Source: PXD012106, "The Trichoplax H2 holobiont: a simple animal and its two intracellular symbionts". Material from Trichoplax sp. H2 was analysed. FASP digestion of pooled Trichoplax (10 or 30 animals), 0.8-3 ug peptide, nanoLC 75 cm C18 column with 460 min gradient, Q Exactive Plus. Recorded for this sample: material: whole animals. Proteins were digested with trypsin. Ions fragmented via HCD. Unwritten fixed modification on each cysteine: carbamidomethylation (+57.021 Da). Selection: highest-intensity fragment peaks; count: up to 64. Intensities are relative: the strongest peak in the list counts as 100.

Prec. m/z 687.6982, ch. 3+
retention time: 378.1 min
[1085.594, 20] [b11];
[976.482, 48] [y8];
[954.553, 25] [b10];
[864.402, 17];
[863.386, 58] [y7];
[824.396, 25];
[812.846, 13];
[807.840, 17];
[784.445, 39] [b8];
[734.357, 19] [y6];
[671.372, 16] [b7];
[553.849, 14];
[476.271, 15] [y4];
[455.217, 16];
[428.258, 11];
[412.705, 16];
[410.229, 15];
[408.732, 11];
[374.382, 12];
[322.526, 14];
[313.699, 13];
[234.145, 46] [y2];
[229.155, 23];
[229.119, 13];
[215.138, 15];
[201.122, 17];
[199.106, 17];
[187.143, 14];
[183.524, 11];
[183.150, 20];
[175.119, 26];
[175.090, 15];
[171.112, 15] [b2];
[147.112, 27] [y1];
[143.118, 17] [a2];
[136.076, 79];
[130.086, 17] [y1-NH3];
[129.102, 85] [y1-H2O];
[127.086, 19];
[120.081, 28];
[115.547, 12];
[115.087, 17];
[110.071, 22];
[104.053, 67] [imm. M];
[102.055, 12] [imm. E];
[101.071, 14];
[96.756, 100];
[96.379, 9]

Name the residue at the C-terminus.
Lysine (K).

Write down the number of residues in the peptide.
Length: 19 residues.

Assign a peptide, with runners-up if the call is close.
1. IGVSKGELVAMLEEEELSK (prob. 0.99)

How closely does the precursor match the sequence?
The m/z should be 687.6977 in theory, so the error is +0.8 ppm.

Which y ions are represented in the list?
y1, y2, y4, y6, y7 and y8.